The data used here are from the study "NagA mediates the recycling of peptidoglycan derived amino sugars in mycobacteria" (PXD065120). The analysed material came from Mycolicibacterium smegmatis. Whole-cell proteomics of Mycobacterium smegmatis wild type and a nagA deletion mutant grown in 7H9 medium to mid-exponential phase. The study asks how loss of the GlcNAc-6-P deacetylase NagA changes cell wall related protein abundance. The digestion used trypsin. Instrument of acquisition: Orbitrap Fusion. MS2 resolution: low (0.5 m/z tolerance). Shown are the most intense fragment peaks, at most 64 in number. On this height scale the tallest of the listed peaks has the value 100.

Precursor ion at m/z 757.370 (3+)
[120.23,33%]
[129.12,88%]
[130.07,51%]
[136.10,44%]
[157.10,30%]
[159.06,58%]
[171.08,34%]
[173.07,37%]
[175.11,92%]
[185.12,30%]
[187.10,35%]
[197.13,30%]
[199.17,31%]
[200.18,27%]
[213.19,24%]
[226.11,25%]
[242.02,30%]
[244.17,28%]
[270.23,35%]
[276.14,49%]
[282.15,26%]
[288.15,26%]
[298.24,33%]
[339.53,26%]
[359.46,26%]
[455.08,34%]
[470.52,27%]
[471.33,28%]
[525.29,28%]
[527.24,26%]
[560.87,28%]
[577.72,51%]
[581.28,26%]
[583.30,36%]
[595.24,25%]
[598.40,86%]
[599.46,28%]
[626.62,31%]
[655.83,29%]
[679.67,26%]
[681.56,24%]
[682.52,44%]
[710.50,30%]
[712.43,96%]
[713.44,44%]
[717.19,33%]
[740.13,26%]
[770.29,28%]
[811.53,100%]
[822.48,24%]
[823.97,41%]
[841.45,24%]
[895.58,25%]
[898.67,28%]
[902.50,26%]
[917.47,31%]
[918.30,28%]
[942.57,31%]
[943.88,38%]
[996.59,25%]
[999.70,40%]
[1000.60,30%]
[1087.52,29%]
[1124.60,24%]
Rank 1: KGGPGWVEWGGC(+57.02)GMVNPNVLR [99%]
Theoretical neutral mass: 2269.0885 Da
Cleavages seen: 10 of 20
Order not shown by the fragments: K1-G5, E8-C12, P17-V19
What each peak is:
- 811.53: y7
- 712.43: y6
- 175.11: y1
- 598.40: y5
- 159.06: immonium W
- 713.44: y6 13C
- 682.52: b7
- 999.70: y9
- 583.30: b6
- 270.23: y2-H2O
- 942.57: y8
- 199.17: b5^2
- 1000.60: y9 13C
- 157.10: y1-H2O
- 655.83: b13-H2O^2
- 599.46: y5 13C
- 288.15: y2
- 226.11: b3-NH3